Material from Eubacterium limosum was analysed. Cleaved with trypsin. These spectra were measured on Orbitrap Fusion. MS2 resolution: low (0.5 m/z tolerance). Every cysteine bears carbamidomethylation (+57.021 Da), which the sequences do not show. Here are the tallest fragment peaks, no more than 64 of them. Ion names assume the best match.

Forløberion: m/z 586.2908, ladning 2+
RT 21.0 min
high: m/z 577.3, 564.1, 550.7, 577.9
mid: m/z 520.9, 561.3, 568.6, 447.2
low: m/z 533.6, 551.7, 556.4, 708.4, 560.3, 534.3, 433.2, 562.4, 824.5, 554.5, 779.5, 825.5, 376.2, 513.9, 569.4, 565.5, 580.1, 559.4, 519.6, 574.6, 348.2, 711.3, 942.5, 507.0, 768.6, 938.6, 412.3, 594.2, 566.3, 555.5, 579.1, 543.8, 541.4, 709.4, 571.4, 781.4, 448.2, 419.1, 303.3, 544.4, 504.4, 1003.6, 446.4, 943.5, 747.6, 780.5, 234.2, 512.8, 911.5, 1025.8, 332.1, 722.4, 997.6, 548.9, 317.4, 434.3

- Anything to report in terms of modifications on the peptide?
  The answer is no.

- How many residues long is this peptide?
  11 amino acid residues.

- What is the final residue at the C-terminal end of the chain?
  Lysine, written K.

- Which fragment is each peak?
  433.2 is y4 | 434.3 is y4 isotope | 447.2 is b4-NH3 | 448.2 is b4-NH3 isotope | 504.4 is y5 | 561.3 is y6 | 562.4 is y6 isotope | 577.3 is precursor-H2O++ | 594.2 is b5-NH3 | 708.4 is y7 | 709.4 is y7 isotope | 711.3 is a7 | 942.5 is y9 | 943.5 is y9 isotope

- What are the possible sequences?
  QTYAFGAGTQK
Certainty: confident

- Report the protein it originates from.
  Butyryl-CoA:acetate CoA-transferase (PTZ04_12760, A0ABT5UTF7), residues 274 to 284; number of other genes with the same peptide: 2.

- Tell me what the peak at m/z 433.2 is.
  The signal at m/z 433.2 is annotated y4: the last 4 residues (GTQK), charge 1+.

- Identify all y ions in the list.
  y4, y5, y6, y7 and y9.